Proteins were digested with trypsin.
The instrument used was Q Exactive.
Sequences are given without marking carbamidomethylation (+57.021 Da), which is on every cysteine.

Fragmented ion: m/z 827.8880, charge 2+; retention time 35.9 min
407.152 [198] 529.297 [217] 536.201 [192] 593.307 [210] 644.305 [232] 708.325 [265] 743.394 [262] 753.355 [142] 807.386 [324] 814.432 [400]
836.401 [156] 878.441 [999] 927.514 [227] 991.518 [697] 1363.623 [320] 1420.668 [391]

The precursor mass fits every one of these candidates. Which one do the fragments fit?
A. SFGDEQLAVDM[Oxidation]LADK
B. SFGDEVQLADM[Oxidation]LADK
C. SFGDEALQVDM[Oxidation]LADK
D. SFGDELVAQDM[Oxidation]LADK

Candidate A. The counts of b and y ions that match are 9 for A, 6 for B, 7 for C and 6 for D.

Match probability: 99%
Peak identities: 407.152 [b4], 529.297 [y5-CH4SO], 536.201 [b5], 593.307 [y5], 708.325 [y6], 743.394 [y7-CH4SO], 807.386 [y7], 814.432 [y8-CH4SO], 878.441 [y8], 927.514 [y9-CH4SO], 991.518 [y9], 1363.623 [y12], 1420.668 [y13]